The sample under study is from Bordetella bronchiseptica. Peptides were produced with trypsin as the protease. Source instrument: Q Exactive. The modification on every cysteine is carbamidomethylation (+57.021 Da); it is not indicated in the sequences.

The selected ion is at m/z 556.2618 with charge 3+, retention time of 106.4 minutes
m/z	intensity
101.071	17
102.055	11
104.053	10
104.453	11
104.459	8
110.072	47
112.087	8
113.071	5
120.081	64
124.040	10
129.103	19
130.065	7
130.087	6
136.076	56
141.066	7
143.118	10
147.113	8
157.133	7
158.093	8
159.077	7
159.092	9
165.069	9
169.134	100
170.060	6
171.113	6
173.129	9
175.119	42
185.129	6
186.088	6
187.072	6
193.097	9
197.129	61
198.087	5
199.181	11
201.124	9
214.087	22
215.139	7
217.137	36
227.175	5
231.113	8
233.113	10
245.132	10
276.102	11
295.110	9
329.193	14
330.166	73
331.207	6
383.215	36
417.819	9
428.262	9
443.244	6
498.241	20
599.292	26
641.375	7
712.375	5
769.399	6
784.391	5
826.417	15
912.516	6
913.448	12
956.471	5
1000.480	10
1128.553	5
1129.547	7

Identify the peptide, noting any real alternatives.
1) LMFM(ox)QSSGGLTDAHR - 0.98

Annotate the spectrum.
330.17: internal-LTD, 120.08: imm F, 110.07: imm H, 175.12: y1+, 217.14: a2+, 383.22: y3+, 599.29: y5+, 498.24: y4+, 101.07: imm Q, 826.42: y8+, 913.45: y9+, 1000.48: y10+, 245.13: b2+, 104.05: imm M, 112.09: imm R-NH3, 158.09: y1-NH3+, 769.40: y7+, 712.38: y6+

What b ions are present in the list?
b2.